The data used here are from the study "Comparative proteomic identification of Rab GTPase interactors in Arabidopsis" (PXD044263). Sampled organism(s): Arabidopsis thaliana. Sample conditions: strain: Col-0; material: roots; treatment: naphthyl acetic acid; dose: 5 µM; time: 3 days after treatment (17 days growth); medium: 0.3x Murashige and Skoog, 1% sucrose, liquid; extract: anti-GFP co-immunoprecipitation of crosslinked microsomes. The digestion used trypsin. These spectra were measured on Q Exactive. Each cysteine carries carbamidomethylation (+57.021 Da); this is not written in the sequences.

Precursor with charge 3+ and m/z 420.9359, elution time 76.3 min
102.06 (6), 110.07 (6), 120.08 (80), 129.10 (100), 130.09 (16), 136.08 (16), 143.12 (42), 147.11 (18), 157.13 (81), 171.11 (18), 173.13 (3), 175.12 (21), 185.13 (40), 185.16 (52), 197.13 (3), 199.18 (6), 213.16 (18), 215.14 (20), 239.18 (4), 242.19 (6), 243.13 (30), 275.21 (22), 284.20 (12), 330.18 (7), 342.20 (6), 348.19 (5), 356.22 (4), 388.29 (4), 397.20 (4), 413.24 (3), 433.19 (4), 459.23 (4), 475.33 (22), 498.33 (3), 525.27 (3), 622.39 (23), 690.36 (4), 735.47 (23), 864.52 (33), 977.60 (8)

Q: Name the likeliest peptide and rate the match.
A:
  LAVIELFSLKK [99%]

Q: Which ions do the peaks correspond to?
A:
m/z 102.06: imm(E)
m/z 120.08: imm(F)
m/z 129.10: y1-H2O+
m/z 130.09: y1-NH3+
m/z 143.12: int(AV-CO)
m/z 147.11: y1+
m/z 157.13: a2+
m/z 171.11: int(AV)
m/z 185.13: b2+
m/z 185.16: int(VI-CO)
m/z 213.16: int(VI)
m/z 215.14: int(IE-CO)
m/z 242.19: int(LK)
m/z 243.13: int(IE)
m/z 275.21: y2+
m/z 284.20: b3+
m/z 330.18: int(LFS-H2O)
m/z 342.20: int(VIE)
m/z 348.19: int(LFS)
m/z 356.22: int(IEL)
m/z 388.29: y3+
m/z 475.33: y4+
m/z 622.39: y5+
m/z 735.47: y6+
m/z 864.52: y7+
m/z 977.60: y8+